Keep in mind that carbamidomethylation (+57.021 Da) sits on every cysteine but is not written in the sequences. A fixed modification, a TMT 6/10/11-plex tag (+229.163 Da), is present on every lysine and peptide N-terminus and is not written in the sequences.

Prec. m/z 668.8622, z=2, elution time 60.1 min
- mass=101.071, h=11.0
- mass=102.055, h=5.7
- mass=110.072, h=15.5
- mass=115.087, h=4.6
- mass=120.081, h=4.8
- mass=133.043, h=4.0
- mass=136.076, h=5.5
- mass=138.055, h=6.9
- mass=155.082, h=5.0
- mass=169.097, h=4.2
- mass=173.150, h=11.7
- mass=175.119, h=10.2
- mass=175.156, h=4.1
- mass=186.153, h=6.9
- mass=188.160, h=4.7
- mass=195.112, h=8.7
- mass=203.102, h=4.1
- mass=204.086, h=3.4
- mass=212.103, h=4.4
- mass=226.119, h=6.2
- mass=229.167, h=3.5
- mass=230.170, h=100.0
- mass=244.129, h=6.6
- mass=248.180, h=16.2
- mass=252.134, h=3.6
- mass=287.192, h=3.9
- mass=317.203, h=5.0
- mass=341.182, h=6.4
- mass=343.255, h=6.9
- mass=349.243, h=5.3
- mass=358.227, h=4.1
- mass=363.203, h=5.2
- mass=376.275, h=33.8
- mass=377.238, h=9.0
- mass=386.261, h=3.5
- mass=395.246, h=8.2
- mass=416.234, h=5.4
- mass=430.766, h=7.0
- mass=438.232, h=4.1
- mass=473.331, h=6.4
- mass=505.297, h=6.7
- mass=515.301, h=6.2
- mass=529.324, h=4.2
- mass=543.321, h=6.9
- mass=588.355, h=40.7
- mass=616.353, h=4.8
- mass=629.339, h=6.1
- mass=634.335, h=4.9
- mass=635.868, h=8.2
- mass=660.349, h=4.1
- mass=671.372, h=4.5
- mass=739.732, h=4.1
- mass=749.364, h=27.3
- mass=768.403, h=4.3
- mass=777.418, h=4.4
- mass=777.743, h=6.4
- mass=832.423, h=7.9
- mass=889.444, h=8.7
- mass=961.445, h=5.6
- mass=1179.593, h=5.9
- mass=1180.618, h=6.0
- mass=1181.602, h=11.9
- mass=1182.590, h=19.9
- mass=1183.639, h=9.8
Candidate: FQEDPDK (fairly confident)
Modifications: only the fixed ones
Precursor mass error: +1.7 ppm
Explained intensity: 45%
Bond coverage: 5 of 6
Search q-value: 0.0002
Measured neutral mass: 1335.710 Da
Termini: one end was not made by the enzyme
Residues the ladder does not order: P5-D6
Matched peaks:
imm Q 101.071
imm E 102.055
imm F 120.081
whole tag 230.170
a1 349.243
y1 376.275
b1 377.238
b2 505.297
y3 588.355
b3 634.335
precursor-NH3^2 660.349
b4 749.364
y5 832.423
b6 961.445

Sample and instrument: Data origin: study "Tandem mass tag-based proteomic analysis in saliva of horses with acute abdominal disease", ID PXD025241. This sample is of Equus caballus origin. Sample conditions: material: saliva; mixed conditions: acute abdominal disease and healthy horses with pooled internal standard. Digestion: trypsin. Data acquired on Q Exactive Plus.